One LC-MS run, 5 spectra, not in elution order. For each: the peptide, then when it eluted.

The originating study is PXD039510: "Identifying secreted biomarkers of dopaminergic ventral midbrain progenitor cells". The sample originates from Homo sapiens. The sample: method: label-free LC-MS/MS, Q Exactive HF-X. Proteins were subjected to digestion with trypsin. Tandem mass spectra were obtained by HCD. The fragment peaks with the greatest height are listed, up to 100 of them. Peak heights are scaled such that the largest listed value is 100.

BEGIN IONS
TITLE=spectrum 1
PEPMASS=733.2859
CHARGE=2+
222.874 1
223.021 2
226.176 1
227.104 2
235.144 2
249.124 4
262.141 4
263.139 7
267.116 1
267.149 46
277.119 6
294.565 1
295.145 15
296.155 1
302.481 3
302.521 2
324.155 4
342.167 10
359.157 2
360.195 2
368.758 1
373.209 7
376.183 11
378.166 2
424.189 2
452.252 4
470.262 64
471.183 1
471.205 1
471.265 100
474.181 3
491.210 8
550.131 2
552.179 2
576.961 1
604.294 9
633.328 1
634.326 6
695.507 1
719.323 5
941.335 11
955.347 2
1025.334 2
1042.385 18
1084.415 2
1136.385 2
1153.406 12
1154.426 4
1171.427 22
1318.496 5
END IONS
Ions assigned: 262.141 [y2 +DK] | 376.183 [y3 +N] | 491.210 [y4 +D] | 604.294 [y5 +L] | 719.323 [y6 +D] | 941.335 [y7 +C(cys)] | 1042.385 [y8 +T] | 1171.427 [y9 +E] | 1318.496 [y10 +F] | 295.145 [b2 +FF] | 424.189 [b3 +E] | 359.157 [y3-NH3] | 474.181 [y4-NH3] | 1153.406 [y9-H2O] | 267.149 [a2] | 249.124 [int(FE-CO)] | 277.119 [int(FE)] | 378.166 [int(FET)] | 552.179 [int(TC(cys)DL)]
Possible sequences:
* FFETC(cys)DLDNDK (probable)
Recorded at 66.0 min

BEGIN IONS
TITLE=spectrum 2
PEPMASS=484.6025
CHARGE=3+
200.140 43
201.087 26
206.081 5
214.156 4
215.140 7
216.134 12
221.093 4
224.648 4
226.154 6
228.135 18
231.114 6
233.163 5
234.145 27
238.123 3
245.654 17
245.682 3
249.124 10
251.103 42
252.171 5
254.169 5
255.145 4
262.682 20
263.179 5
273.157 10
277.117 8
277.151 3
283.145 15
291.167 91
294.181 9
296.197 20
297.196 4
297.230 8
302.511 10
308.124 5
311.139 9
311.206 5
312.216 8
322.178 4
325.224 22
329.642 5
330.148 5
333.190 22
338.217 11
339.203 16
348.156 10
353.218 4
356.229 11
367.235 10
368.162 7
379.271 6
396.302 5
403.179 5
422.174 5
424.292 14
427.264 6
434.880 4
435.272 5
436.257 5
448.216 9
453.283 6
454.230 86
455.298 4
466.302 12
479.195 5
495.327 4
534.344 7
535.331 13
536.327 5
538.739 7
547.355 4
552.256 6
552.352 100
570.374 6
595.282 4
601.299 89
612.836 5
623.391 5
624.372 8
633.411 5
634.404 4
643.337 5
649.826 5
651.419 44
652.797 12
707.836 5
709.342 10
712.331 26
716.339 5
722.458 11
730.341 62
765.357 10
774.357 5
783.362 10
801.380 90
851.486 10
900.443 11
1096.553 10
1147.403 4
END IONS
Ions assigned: 234.145 [y2 +SK] | 291.167 [y3 +G] | 454.230 [y4 +Y] | 601.299 [y5 +F] | 730.341 [y6 +E] | 801.380 [y7 +A] | 900.443 [y8 +V] | 612.836 [y11^2 +KPV] | 228.135 [b2 +NL] | 356.229 [b3 +K] | 453.283 [b4 +P] | 552.352 [b5 +V] | 651.419 [b6 +V] | 722.458 [b7 +A] | 216.134 [y2-H2O] | 273.157 [y3-H2O] | 712.331 [y6-H2O] | 783.362 [y7-H2O] | 338.217 [b3-H2O] | 339.203 [b3-NH3] | 435.272 [b4-H2O] | 436.257 [b4-NH3] | 534.344 [b5-H2O] | 633.411 [b6-H2O] | 353.218 [b7-NH3^2] | 200.140 [a2] | 201.087 [int(AE)] | 221.093 [int(YG)] | 226.154 [int(KP)] | 249.124 [int(EF-CO)] | 277.117 [int(EF)] | 283.145 [int(FY-CO)] | 296.197 [int(PVV)] | 308.124 [int(YGS)] | 311.139 [int(FY)] | 325.224 [int(KPV)] | 330.148 [int(AEF-H2O)] | 348.156 [int(AEF)] | 367.235 [int(PVVA)] | 368.162 [int(FYG)] | 424.292 [int(KPVV)]
Possible sequences:
* NLKPVVAEFYGSK (secure)
Recorded at 71.5 min

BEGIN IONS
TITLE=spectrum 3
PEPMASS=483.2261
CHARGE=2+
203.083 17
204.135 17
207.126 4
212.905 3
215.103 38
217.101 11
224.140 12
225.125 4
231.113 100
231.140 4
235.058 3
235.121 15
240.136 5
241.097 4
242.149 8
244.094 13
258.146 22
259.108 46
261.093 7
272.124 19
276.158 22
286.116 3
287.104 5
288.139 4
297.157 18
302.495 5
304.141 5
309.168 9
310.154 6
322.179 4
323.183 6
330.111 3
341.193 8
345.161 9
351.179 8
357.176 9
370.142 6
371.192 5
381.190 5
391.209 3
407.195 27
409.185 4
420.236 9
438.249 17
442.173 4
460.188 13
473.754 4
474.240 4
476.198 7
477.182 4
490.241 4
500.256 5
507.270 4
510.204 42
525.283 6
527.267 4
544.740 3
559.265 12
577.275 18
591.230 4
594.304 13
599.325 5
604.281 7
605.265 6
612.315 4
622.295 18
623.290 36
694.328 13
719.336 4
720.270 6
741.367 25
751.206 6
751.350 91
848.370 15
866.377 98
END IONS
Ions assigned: 276.158 [y2 +EK] | 407.195 [y3 +M] | 510.204 [y4 +C] | 623.290 [y5 +L] | 694.328 [y6 +A] | 751.350 [y7 +G] | 866.377 [y8 +D] | 215.103 [b2 +VD] | 272.124 [b3 +G] | 258.146 [y2-H2O] | 848.370 [y8-H2O] | 217.101 [int(LC)] | 235.058 [int(CM)] | 242.149 [int(GAL)] | 244.094 [int(DGA)] | 261.093 [int(ME)] | 288.139 [int(ALC)] | 345.161 [int(GALC)] | 357.176 [int(DGAL)] | 477.182 [int(LCME)]
Possible sequences:
* VDGALCMEK (secure)
Recorded at 63.8 min

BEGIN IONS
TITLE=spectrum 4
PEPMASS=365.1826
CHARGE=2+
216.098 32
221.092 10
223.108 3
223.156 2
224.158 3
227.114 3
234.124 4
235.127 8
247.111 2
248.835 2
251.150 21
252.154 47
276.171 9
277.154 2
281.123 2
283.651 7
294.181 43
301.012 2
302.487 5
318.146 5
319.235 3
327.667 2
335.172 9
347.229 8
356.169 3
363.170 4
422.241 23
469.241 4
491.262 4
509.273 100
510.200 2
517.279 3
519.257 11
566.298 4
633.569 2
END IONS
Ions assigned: 294.181 [y2 +FK] | 422.241 [y4 +GA] | 509.273 [y5 +S] | 221.092 [b2 +GY] | 276.171 [y2-H2O] | 277.154 [y2-NH3] | 491.262 [y5-H2O] | 327.667 [y6-H2O^2] | 216.098 [int(SGA)]
Possible sequences:
* GYSGAFK (probable)
Recorded at 27.8 min

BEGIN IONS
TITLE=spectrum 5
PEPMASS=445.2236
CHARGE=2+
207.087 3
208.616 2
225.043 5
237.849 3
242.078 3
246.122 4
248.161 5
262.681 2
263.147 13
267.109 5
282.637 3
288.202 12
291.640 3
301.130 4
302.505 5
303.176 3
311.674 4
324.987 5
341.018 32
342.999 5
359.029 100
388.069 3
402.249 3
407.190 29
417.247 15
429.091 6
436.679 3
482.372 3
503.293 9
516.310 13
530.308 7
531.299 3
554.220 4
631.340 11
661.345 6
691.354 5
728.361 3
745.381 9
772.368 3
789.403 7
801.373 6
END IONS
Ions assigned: 288.202 [y2 +IR] | 417.247 [y3 +E] | 516.310 [y4 +V] | 631.340 [y5 +D] | 745.381 [y6 +N] | 728.361 [y6-NH3] | 242.078 [b3-NH3]
Possible sequences:
* GSNDVEIR (secure)
Recorded at 26.5 min